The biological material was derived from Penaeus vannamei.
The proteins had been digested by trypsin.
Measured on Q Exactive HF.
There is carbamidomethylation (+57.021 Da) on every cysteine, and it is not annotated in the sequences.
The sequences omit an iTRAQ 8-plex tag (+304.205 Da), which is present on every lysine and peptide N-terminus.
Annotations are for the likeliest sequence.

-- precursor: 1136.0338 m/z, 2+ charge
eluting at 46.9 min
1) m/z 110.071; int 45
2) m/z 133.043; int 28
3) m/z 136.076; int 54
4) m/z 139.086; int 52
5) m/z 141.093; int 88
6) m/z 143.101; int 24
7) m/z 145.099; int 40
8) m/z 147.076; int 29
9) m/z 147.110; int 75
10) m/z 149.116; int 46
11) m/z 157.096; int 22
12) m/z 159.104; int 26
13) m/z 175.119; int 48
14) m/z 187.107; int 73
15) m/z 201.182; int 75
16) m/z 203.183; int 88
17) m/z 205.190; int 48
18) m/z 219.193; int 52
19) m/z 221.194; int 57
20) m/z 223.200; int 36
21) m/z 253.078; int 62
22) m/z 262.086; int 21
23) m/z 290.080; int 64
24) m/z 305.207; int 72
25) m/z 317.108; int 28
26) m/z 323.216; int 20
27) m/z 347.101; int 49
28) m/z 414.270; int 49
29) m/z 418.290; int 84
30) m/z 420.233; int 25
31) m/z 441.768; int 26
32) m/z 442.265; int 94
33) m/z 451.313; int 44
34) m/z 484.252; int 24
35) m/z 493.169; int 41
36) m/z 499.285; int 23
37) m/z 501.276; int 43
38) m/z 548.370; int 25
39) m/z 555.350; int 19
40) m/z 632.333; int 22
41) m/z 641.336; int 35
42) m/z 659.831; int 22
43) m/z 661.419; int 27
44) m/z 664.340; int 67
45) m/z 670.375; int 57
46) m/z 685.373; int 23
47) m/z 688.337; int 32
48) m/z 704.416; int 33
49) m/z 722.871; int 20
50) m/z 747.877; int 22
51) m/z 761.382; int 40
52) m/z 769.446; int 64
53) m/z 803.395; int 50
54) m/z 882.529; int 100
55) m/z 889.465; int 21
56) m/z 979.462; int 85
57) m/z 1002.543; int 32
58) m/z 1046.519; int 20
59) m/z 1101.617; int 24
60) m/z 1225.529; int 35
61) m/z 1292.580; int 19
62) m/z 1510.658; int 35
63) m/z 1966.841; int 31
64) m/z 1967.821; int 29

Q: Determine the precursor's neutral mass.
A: Result 2270.053 Da; calc: (m/z − 1.00728) × 2.

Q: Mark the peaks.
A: y1 +R 175.119 | y4 +PTQ 501.276 | y5 +Y 664.340 | y7 +WE 979.462 | y9 +MD 1225.529 | y12 +GLD 1510.658 | b1 +H 442.265 | b2 +G 499.285 | b4 +FD 761.382 | b7 +GLD 1046.519 | b9 +MD 1292.580 | y4-NH3 484.252 | a1 414.270 | immonium H 110.071 | immonium Y 136.076

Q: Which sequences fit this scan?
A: HGFDGLDMDWEYPTQR - 90%

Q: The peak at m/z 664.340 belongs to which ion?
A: The ion y5 accounts for m/z 664.340: the last 5 residues (YPTQR), charge 1+.

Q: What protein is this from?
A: Chitinase (C7M84_014271, A0A423STZ3), residues 166 to 181 (not unique: other genes encoding it, 7).

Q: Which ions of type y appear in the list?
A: y1, y4, y5, y7, y9 and y12.

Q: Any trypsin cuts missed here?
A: The peptide contains none.